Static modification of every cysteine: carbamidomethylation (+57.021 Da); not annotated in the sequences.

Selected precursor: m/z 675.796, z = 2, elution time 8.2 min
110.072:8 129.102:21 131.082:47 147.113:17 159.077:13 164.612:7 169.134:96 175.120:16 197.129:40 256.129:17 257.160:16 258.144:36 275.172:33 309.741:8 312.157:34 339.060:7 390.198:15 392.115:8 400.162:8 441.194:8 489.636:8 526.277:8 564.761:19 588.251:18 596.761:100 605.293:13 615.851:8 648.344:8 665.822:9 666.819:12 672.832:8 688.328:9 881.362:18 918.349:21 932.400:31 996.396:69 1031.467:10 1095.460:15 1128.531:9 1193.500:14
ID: SAPVDEM[Oxidation]SQDQK
Conf.: secure
Mods: oxidation on M7
Monoisotopic mass: 1349.5769 Da
Share of listed intensity explained: 82%
Cleavages seen: 8 of 11
Order taken from the database: S1-A2, E6-M7, S8-Q9
Annotation:
129.102: y1-18
131.082: a2
147.113: y1
159.077: b2
169.134: internal PV-28
197.129: internal PV
256.129: b3
257.160: y2-18
258.144: y2-17
275.172: y2
312.157: internal PVD
390.198: y3
392.115: internal DEM[Oxidation]
441.194: y7(2+)
564.761: y10-64(2+)
588.251: y10-17(2+)
596.761: y10(2+)
605.293: y5
688.328: y6-64
881.362: y7
932.400: y8-64
996.396: y8
1031.467: y9-64
1095.460: y9

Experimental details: The protein sample was treated with trypsin for digestion. Fragmentation = HCD.